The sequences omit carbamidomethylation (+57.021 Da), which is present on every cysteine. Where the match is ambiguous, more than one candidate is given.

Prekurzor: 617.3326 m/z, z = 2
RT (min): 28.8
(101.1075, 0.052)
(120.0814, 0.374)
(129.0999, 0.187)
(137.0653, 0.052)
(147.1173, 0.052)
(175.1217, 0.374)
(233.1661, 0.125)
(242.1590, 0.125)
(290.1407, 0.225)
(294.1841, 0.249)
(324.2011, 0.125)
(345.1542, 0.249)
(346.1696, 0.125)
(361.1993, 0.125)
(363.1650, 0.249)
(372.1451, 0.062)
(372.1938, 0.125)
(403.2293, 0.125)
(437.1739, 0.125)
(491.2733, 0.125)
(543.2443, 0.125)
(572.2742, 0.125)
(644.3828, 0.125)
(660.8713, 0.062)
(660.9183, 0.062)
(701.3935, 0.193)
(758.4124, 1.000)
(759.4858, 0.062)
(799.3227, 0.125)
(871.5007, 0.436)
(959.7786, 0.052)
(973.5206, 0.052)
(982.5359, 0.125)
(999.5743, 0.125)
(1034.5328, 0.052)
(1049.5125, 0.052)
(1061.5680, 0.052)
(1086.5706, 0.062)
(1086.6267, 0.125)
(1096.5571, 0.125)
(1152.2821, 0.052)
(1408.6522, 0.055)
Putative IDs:
#1 FSQLGGLQLDR: firm, 99%
Bonds covered: 9 of 10
Protein: Conserved oligomeric Golgi complex subunit 4 (LOC105851121, A0A1S3E1H3)
Location: 660-670
Protein's organism: Cicer arietinum
Observed mass: 1232.651 Da
Peak labels:
175.1217: y1+
290.1407: y2+
403.2293: y3+
644.3828: y5+
701.3935: y6+
758.4124: y7+
871.5007: y8+
999.5743: y9+
1086.5706: y10+
363.1650: b3+
982.5359: y9-NH3+
491.2733: y9-H2O++
345.1542: b3-H2O+
572.2742: b6-H2O+
120.0814: immonium F

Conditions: Sample source (organism): Cicer arietinum. Protein cleavage by trypsin. Source instrument: TripleTOF 6600.